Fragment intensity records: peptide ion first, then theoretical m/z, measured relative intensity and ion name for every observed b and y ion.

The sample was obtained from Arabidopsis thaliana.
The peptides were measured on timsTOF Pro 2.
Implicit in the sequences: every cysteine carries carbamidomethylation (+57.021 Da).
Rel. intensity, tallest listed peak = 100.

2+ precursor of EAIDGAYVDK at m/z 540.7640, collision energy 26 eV
262.1397,36.18 <y2>
361.2082,67.63 <y3>
429.1980,38.57 <b4>
524.2715,69.04 <y4>
595.3086,42.38 <y5>
652.3301,64.31 <y6>
720.3199,25.24 <b7>
767.3570,100.00 <y7>
880.4411,95.21 <y8>
951.4782,22.85 <y9>

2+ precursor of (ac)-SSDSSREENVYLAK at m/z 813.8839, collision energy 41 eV
331.2340,66.65 <y3>
494.2973,53.17 <y4>
593.3657,100.00 <y5>
707.4086,59.52 <y6>
791.3166,46.02 <b7>
920.3592,75.39 <b8>
1034.4021,92.87 <b9>
1133.4706,99.22 <b10>
1296.5338,72.22 <b11>
1409.6179,46.02 <b12>
1480.6550,46.83 <b13>

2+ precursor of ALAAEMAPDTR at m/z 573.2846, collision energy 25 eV
276.1666,94.14 <y2>
559.2834,77.64 <y5>
658.3229,77.64 <b7>
690.3239,55.27 <y6>
819.3665,77.64 <y7>
890.4036,98.83 <y8>
961.4407,100.00 <y9>

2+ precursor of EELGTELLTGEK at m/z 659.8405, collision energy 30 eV
259.0925,7.69 <b2>
333.1768,30.13 <y3>
372.1765,32.06 <b3>
547.3086,100.00 <y5>
659.2883,46.80 <b6>
660.3926,30.76 <y6>
772.3723,64.11 <b7>
789.4352,37.18 <y7>
890.4829,28.20 <y8>
947.5044,52.59 <y9>
1060.5885,71.78 <y10>

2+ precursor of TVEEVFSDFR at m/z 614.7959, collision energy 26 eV
437.2143,94.58 <y3>
459.2086,68.21 <b4>
524.2463,94.58 <y4>
558.2770,76.76 <b5>
671.3148,100.00 <y5>
770.3832,67.43 <y6>
899.4258,55.03 <y7>
1028.4684,60.45 <y8>

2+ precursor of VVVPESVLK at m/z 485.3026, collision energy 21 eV
298.2125,12.71 <b3>
359.2653,39.99 <y3>
575.3399,20.00 <y5>
672.3926,100.00 <y6>
771.4611,42.24 <y7>
870.5295,22.24 <y8>

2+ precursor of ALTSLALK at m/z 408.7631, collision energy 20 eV
260.1969,59.67 <y2>
331.2340,37.08 <y3>
373.2082,23.79 <b4>
444.3181,22.18 <y4>
531.3501,91.11 <y5>
632.3978,100.00 <y6>
745.4818,55.22 <y7>

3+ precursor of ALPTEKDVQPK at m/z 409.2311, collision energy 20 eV
244.1656,47.09 <y2>
471.2926,54.05 <y4>
472.7560,69.78 <y8^2+>
521.2824,100.00 <y9^2+>
586.3195,54.64 <y5>
714.4145,41.87 <y6>
843.4570,31.40 <y7>
944.5048,28.49 <y8>

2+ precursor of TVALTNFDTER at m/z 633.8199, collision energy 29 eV
272.1605,85.06 <b3>
385.2445,85.84 <b4>
486.2922,68.65 <b5>
781.3475,48.51 <y6>
882.3952,67.19 <y7>
995.4792,66.41 <y8>
1066.5164,100.00 <y9>
1165.5848,54.49 <y10>

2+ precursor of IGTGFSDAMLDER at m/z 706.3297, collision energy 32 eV
419.1885,83.64 <y3>
476.2504,53.86 <b5>
532.2725,66.36 <y4>
663.3130,56.74 <y5>
734.3502,88.48 <y6>
749.3464,61.52 <b8>
849.3771,35.57 <y7>
880.3869,64.40 <b9>
936.4091,47.12 <y8>
1083.4775,49.05 <y9>
1140.4990,100.00 <y10>
1298.5681,56.74 <y12>

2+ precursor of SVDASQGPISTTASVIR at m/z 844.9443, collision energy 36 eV
302.1347,50.00 <b3>
373.1718,65.67 <b4>
460.2038,64.16 <b5>
474.3035,29.86 <y4>
588.2624,57.47 <b6>
645.2839,52.25 <b7>
646.3882,100.00 <y6>
747.4359,91.80 <y7>
834.4680,63.43 <y8>
855.4207,44.02 <b9>
942.4527,16.42 <b10>
1044.6047,67.92 <y10>
1101.6262,45.53 <y11>
1229.6848,60.45 <y12>
1316.7168,89.55 <y13>

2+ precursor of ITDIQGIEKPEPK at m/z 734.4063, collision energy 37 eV
244.1656,100.00 <y2>
330.1660,83.84 <b3>
443.2500,16.91 <b4>
470.2609,75.73 <y4>
598.3559,24.27 <y5>
727.3985,82.37 <y6>
897.5040,80.86 <y8>
1025.5626,26.46 <y9>

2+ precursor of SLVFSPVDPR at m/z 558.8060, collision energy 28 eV
272.1717,69.14 <y2>
534.2922,100.00 <b5>
583.3198,66.16 <y5>
670.3519,47.80 <y6>
817.4203,43.38 <y7>
916.4887,8.83 <y8>